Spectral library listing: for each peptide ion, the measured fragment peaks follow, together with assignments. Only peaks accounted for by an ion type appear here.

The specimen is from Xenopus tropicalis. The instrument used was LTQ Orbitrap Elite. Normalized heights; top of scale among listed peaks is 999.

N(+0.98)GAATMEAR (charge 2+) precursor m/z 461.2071
74.061 54 imm T
84.045 89 imm E-H2O
88.040 169 a1
101.072 68 int. GA-CO
102.055 302 imm E
104.053 61 imm M
112.087 50 imm R-NH3
115.087 79 int. AA-CO
129.066 51 int. GA
143.082 31 int. AA
145.061 166 a2
155.081 58 int. AT-H2O
158.092 57 y1-NH3
173.056 999 b2
173.092 54 int. AT
175.119 233 y1
216.098 142 a3
226.083 69 b3-H2O
229.129 85 y2-NH3
233.095 31 int. TM
244.093 697 b3
246.156 540 y2
315.129 74 b4
330.660 130 y6-H2O++
366.180 60 y7-H2O++
375.198 227 y3
394.690 30 y8-H2O++
506.238 392 y4
607.286 826 y5
660.311 164 y6-H2O
678.323 702 y6
749.364 113 y7
P(correct): 0.99

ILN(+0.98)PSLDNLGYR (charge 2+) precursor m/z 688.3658
136.076 19 imm Y
157.097 53 int. PS-CO
167.081 39 int. PS-H2O
173.128 35 int. SL-CO
175.119 104 y1
183.113 19 int. SL-H2O
185.092 158 int. PS
199.180 753 a2
201.124 28 int. SL
213.087 36 int. N(+0.98)P
227.175 338 b2
228.133 46 int. NL
229.117 42 int. LN(+0.98)
280.165 37 int. PSL-H2O
282.108 76 int. N(+0.98)PS-H2O
298.177 24 int. PSL
300.118 65 int. N(+0.98)PS
338.183 29 y2
342.201 128 b3
395.202 152 y3
413.202 50 int. LN(+0.98)PS
508.287 193 y4
517.765 220 y9++
566.770 20 y10-NH3++
605.304 24 y5-NH3
622.329 267 y5
720.335 30 y6-NH3
737.356 282 y6
850.439 205 y7
851.431 131 y7 13C
919.458 24 y8-H2O
937.470 304 y8
1016.522 83 y9-H2O
1017.504 54 y9-NH3
1034.524 999 y9
1131.545 28 y10-H2O
1149.551 450 y10
1262.638 71 y11
P(correct): 0.99

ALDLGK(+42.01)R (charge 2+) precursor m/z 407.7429
86.097 879 imm L/I
157.133 999 a2
175.119 132 y1
185.128 201 b2
200.139 16 int. GK(+42.01)-CO
201.123 49 int. LD-CO
228.134 30 int. GK(+42.01)
229.118 64 int. LD
300.155 78 b3
385.220 39 y3-NH3
402.247 119 y3
515.330 346 y4
612.345 12 y5-H2O
613.328 30 y5-NH3
630.356 893 y5
743.440 46 y6
P(correct): 0.99

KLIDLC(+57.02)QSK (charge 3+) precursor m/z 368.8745
84.044 145 imm Q-NH3
84.081 592 imm K-NH3
86.097 999 imm L/I
88.039 63 imm D
101.071 111 imm Q
129.102 531 y1-H2O
130.086 113 y1-NH3
133.042 214 imm C(cam)
147.112 244 y1
234.144 147 y2
337.256 36 b3-H2O
344.191 110 y3-H2O
345.175 185 y3-NH3
355.267 66 b3
362.201 59 y3
470.294 328 b4
505.204 42 y4-NH3
522.231 222 y4
P(correct): 0.99

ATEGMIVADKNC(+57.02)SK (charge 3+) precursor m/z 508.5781
129.102 629 y1-H2O
130.086 264 y1-NH3
145.097 577 a2
147.113 330 y1
155.081 402 b2-H2O
173.092 390 b2
234.144 96 y2
284.122 160 b3-H2O
288.119 170 int. TEG
300.100 131 int. EGM-H2O
302.154 215 int. GMI
318.111 445 int. EGM
394.175 198 y3
411.692 124 y7++
461.224 236 y8++
517.770 157 y9++
611.797 293 y11++
636.312 325 y5
676.315 99 y12++
751.339 402 y6
804.361 97 y7-H2O
822.376 999 y7
921.444 928 y8
1034.527 230 y9
P(correct): 0.99